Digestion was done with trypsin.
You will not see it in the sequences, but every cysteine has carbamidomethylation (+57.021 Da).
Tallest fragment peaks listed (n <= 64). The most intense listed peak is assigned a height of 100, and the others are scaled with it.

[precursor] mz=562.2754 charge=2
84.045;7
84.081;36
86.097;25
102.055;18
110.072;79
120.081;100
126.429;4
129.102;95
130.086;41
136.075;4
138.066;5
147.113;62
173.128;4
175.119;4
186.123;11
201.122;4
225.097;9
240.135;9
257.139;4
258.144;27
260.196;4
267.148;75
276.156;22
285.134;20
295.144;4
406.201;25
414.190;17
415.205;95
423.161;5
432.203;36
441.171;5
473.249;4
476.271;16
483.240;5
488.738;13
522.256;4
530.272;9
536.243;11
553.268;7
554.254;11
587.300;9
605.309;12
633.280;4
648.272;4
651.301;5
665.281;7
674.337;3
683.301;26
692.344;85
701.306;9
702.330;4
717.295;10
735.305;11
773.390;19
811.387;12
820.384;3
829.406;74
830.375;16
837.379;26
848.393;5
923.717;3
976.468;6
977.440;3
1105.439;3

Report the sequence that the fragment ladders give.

Precursor: m/z 562.2754; charge: 2+; neutral mass: 1122.536 Da.

y series, C-terminal end first, starting from the mass of water plus a proton (19.018):
y1 147.113: +128.095 = K
y2 276.156: +129.043 = E
y4 476.271: +200.115 = possibly L/I + S, or T + V (order not shown)
y5 605.309: +129.038 = E
y6 692.344: +87.035 = S
y7 829.406: +137.062 = H
y8 976.468: +147.062 = F
From: last y ion; to: whole peptide (MH+); difference: 147.08 = F

Stepping through the b ions from the N-terminus, beginning from a proton (1.007):
b2 295.144: +294.137 = tentatively F + F
b3 432.203: +137.059 = H
b5 648.272: +216.069 = possibly D + T, or E + S (order not shown)
b6 735.305: +87.033 = S
b7 848.393: +113.088 = L/I
b8 977.440: +129.047 = E
From the end of the b ladder to the whole peptide (MH+, less water): 128.09 = K

The peptide comes out as FFHSESLEK, calculated mass 1122.535 Da. The masses do not tell L from I, so that choice is not read from the ladders.

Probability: 0.99
Fragment matches: 147.113 -> y1, 276.156 -> y2, 476.271 -> y4, 605.309 -> y5, 692.344 -> y6, 829.406 -> y7, 415.205 -> y7^2, 976.468 -> y8, 488.738 -> y8^2, 295.144 -> b2, 432.203 -> b3, 648.272 -> b5, 735.305 -> b6, 848.393 -> b7, 977.440 -> b8, 129.102 -> y1-H2O, 130.086 -> y1-NH3, 258.144 -> y2-H2O, 587.300 -> y5-H2O, 674.337 -> y6-H2O, 811.387 -> y7-H2O, 406.201 -> y7-H2O^2, 414.190 -> b3-H2O, 717.295 -> b6-H2O, 830.375 -> b7-H2O, 267.148 -> a2, 553.268 -> parent-H2O^2, 173.128 -> internal SL-CO, 201.122 -> internal SL, 225.097 -> internal HS, 257.139 -> internal FH-CO, 285.134 -> internal FH, 441.171 -> internal HSES, 84.045 -> E-H2O immonium, 84.081 -> K-NH3 immonium, 86.097 -> L/I immonium, 102.055 -> E immonium, 110.072 -> H immonium, 120.081 -> F immonium